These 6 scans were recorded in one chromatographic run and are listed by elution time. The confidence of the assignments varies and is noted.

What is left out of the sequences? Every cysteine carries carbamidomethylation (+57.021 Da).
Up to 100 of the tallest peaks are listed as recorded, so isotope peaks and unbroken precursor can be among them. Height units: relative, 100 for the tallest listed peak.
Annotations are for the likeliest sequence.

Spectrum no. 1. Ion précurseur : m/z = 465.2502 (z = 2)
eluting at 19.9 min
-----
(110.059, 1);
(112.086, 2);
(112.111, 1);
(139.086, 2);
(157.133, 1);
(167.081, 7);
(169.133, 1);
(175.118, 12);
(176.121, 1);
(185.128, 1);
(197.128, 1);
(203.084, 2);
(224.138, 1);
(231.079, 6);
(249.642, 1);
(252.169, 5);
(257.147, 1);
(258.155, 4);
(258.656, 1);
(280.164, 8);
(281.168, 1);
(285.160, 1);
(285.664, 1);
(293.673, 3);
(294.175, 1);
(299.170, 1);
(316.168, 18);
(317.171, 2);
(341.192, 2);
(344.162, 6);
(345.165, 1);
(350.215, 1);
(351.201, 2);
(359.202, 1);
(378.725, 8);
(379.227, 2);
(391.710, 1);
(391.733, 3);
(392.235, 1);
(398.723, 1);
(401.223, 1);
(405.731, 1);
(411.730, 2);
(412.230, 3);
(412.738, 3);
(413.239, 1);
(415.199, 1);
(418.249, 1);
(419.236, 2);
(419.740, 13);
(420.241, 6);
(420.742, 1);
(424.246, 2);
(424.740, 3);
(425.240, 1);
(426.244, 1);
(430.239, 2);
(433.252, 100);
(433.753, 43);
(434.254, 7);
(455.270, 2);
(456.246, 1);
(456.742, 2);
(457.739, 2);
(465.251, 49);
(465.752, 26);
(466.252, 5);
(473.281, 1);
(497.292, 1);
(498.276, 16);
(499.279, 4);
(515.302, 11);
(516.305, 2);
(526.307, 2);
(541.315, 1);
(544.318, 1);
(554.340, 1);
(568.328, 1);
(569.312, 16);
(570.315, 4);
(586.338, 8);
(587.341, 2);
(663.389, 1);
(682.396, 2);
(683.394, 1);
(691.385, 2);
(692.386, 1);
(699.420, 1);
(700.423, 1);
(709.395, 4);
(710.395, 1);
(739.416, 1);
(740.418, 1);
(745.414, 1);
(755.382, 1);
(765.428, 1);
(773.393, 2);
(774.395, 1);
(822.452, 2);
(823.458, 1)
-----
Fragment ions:
- imm. R-NH3, 112.086
- y1, 175.118
- y1 isotope, 176.121
- a2, 203.084
- b2, 231.079
- y4-NH3++, 249.642
- y4++, 258.155
- y4++ isotope, 258.656
- y5-NH3++, 285.160
- y5++, 293.673
- y5++ isotope, 294.175
- a3, 316.168
- a3 isotope, 317.171
- internal-PSR, 341.192
- b3, 344.162
- b3 isotope, 345.165
- y6++, 350.215
- y7++, 378.725
- y7++ isotope, 379.227
- y3-NH3, 401.223
- internal-APSR, 412.230
- b4, 415.199
- y3, 418.249
- precursor-H2O++, 456.246
- precursor-NH3++, 456.742
- precursor++, 465.251
- precursor++ isotope, 465.752
- precursor++ 2nd isotope, 466.252
- y4-H2O, 497.292
- y4-NH3, 498.276
- y4-NH3 isotope, 499.279
- y4, 515.302
- y4 isotope, 516.305
- y5-H2O, 568.328
- y5-NH3, 569.312
- y5-NH3 isotope, 570.315
- y5, 586.338
- y5 isotope, 587.341
- y6-NH3, 682.396
- y6-NH3 isotope, 683.394
- y6, 699.420
- y6 isotope, 700.423
- y7-NH3, 739.416
- y7-NH3 isotope, 740.418
- b7, 755.382
Leading candidate: (ac)-MGIAPSRR
Estimated confidence: 0.90
Molecular formula: C38H68N14O11S
Bond coverage: 6 of 7
Order taken from the database: S6-R7

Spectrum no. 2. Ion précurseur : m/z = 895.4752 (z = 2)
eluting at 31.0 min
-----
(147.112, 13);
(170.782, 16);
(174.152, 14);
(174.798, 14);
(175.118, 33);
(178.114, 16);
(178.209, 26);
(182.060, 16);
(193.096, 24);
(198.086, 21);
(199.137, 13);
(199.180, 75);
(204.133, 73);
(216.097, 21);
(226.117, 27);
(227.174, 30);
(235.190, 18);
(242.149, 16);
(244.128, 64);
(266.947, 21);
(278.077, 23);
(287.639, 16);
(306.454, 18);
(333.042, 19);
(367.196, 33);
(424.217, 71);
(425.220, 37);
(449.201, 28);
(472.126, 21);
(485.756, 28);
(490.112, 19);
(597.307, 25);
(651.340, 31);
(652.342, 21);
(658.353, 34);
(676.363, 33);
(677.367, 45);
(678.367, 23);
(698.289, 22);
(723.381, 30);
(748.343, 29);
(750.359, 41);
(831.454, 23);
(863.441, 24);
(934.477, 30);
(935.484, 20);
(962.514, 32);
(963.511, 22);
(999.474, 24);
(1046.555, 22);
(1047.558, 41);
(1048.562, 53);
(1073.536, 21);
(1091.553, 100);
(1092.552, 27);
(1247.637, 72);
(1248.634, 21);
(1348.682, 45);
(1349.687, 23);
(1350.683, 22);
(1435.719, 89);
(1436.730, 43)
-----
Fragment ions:
- y1, 175.118
- a2, 199.180
- b2, 227.174
- y5, 597.307
- y6, 750.359
- y7, 863.441
- y8, 962.514
- y8 isotope, 963.511
- y9-H2O, 1073.536
- y9, 1091.553
- y9 isotope, 1092.552
- y11, 1247.637
- y11 isotope, 1248.634
- y12, 1348.682
- y12 isotope, 1349.687
- y12 2nd isotope, 1350.683
- y13, 1435.719
- y13 isotope, 1436.730
Leading candidate: IIQSTGVEVIH(ox)LGHDR
Estimated confidence: 0.70
Other contenders: something else, probability 0.30

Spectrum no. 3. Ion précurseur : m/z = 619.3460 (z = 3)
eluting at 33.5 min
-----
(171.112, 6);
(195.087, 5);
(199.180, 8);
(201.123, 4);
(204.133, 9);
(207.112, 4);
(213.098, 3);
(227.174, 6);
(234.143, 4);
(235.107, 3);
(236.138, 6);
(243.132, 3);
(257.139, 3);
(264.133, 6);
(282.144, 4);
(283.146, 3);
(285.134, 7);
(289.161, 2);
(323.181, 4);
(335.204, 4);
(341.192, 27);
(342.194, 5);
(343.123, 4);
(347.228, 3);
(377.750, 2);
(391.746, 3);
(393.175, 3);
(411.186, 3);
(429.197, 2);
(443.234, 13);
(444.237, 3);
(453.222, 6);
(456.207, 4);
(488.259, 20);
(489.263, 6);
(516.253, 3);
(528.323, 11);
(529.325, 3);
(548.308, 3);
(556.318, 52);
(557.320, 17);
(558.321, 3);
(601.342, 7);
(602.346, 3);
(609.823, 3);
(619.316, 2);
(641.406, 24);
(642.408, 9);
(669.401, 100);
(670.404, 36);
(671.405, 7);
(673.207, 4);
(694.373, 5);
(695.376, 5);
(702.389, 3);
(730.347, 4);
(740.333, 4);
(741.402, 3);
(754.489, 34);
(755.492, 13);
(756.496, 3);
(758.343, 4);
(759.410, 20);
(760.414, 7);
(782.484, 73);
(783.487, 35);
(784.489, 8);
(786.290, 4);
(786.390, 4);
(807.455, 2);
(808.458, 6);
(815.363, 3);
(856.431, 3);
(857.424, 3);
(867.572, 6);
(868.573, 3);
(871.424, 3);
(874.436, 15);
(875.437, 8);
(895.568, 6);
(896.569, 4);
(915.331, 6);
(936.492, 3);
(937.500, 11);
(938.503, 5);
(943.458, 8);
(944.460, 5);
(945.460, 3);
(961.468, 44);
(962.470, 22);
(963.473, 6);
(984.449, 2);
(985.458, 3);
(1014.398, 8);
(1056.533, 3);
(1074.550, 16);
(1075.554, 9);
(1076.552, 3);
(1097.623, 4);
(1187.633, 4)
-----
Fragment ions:
- internal-HG, 195.087
- internal-IL-CO, 199.180
- internal-LS, 201.123
- y2, 204.133
- internal-IL, 227.174
- internal-FH-CO, 257.139
- internal-FH, 285.134
- y3-H2O, 323.181
- b6++, 335.204
- y3, 341.192
- y3 isotope, 342.194
- b7++, 391.746
- b4, 443.234
- b4 isotope, 444.237
- y4, 488.259
- y4 isotope, 489.263
- a5, 528.323
- a5 isotope, 529.325
- b5, 556.318
- b5 isotope, 557.320
- b5 2nd isotope, 558.321
- y5, 601.342
- y5 isotope, 602.346
- a6, 641.406
- a6 isotope, 642.408
- b6, 669.401
- b6 isotope, 670.404
- b6 2nd isotope, 671.405
- y6, 702.389
- y7-H2O, 741.402
- a7, 754.489
- a7 isotope, 755.492
- a7 2nd isotope, 756.496
- y7, 759.410
- y7 isotope, 760.414
- b7, 782.484
- b7 isotope, 783.487
- b7 2nd isotope, 784.489
- y8-H2O, 856.431
- a8, 867.572
- a8 isotope, 868.573
- y8, 874.436
- y8 isotope, 875.437
- b8, 895.568
- b8 isotope, 896.569
- y9-H2O, 943.458
- y9-H2O isotope, 944.460
- y9-H2O 2nd isotope, 945.460
- y9, 961.468
- y9 isotope, 962.470
- y9 2nd isotope, 963.473
- y10-H2O, 1056.533
- y10, 1074.550
- y10 isotope, 1075.554
- y10 2nd isotope, 1076.552
- b10, 1097.623
- y11, 1187.633
Leading candidate: RQSAILLLSDGTIFHGK
Estimated confidence: 0.99
Molecular formula: C83H138N24O24
Bond coverage: 12 of 16
Order taken from the database: R1-A4, G16-K17

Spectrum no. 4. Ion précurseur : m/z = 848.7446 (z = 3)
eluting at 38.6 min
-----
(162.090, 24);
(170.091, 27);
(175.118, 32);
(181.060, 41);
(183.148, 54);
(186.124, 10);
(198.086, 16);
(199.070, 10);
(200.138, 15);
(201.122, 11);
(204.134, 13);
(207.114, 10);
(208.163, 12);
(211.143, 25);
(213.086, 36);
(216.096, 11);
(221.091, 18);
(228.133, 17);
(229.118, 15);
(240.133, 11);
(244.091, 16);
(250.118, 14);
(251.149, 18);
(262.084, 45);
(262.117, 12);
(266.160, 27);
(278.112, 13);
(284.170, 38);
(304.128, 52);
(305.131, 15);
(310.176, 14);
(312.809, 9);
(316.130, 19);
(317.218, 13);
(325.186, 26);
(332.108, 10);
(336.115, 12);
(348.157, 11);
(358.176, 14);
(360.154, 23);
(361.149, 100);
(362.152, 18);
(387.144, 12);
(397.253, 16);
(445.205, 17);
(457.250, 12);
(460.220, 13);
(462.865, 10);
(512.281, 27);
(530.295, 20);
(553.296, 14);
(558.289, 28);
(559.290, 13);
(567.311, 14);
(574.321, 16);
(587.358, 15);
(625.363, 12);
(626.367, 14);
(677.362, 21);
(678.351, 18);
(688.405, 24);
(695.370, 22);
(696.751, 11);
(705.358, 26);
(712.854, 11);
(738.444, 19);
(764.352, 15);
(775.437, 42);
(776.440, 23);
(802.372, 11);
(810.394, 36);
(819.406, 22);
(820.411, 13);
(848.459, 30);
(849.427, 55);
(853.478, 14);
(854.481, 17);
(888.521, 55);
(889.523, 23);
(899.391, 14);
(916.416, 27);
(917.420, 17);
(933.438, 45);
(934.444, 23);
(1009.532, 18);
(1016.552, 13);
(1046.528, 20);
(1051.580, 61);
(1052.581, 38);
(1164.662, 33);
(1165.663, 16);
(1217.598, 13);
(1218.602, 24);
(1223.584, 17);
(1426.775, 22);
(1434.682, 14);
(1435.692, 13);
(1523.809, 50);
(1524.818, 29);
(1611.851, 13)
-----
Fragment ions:
- y1, 175.118
- internal-GYG, 278.112
- b3, 304.128
- b3 isotope, 305.131
- internal-PDF, 360.154
- b4, 361.149
- b4 isotope, 362.152
- y4-NH3, 457.250
- b5, 460.220
- y10-NH3++, 574.321
- y5, 587.358
- y6, 688.405
- y7, 775.437
- y7 isotope, 776.440
- y8, 888.521
- y8 isotope, 889.523
- y9, 1051.580
- y9 isotope, 1052.581
- y10, 1164.662
- y10 isotope, 1165.663
- y12, 1426.775
- y13, 1523.809
- y13 isotope, 1524.818
Leading candidate: (+26)-GGYGVTGNDSSPDFLYLSTIGNKR
Estimated confidence: 0.90
Bond coverage: 12 of 23
Order taken from the database: G1-Y3, T6-S11, D13-F14, I20-K23

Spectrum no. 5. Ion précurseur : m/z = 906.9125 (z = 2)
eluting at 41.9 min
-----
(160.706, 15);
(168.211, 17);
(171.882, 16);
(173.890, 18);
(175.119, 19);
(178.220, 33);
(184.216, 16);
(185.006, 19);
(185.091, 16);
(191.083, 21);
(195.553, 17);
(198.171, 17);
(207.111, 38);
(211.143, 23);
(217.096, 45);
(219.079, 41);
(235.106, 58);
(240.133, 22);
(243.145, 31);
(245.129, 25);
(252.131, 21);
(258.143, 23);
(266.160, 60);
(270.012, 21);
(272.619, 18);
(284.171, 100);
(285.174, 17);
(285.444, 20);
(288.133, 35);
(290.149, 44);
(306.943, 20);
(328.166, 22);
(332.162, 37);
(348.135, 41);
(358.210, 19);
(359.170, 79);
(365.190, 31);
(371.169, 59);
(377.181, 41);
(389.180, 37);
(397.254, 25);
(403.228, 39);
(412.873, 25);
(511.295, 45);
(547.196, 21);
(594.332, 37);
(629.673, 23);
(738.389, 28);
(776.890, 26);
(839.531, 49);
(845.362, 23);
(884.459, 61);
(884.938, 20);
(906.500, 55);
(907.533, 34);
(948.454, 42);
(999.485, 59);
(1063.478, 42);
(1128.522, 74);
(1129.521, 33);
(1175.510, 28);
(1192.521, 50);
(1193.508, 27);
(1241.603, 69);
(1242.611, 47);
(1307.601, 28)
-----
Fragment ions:
- y2-H2O, 266.160
- y2, 284.171
- y2 isotope, 285.174
- b3, 290.149
- internal-SML, 332.162
- b4-H2O, 359.170
- internal-NLH, 365.190
- b4, 377.181
- y3, 397.254
- y4, 511.295
- y5-CH4SO, 594.332
- y7-CH4SO, 884.459
- y7, 948.454
- y8-CH4SO, 999.485
- y8, 1063.478
- y9-CH4SO, 1128.522
- y9-CH4SO isotope, 1129.521
- y9, 1192.521
- y10-CH4SO, 1241.603
- y10-CH4SO isotope, 1242.611
Leading candidate: AAFSMLEDFE(me)M(ox)NLHK
Estimated confidence: 0.85
Other contenders: something else, probability 0.15
Molecular formula: C80H121N19O25S2
Bond coverage: 8 of 14
Order taken from the database: A1-F3, M5-L6, F9-M11, H14-K15

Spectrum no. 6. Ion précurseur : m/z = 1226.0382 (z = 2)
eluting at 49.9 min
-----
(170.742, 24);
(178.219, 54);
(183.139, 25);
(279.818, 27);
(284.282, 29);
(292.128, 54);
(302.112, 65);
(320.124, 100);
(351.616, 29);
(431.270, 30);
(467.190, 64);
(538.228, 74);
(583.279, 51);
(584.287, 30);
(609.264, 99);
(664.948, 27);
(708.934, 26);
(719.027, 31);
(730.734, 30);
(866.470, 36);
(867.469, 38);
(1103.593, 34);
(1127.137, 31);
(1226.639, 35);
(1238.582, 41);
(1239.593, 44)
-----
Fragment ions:
- a2, 292.128
- b2-H2O, 302.112
- b2, 320.124
- b3, 467.190
- b4, 538.228
- y5, 583.279
- y5 isotope, 584.287
- b5, 609.264
- y8, 866.470
- y8 isotope, 867.469
- y12, 1238.582
- y12 isotope, 1239.593
Leading candidate: (ac)-NYFAAMMVNEGEADALVTGYSR
Estimated confidence: 0.40
Other contenders: something else, probability 0.60

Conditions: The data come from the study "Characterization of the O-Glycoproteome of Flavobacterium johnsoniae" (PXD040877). The biological source of the sample is Flavobacterium johnsoniae UW101. Enzymatic digestion was performed using trypsin. Run on Orbitrap Fusion Lumos.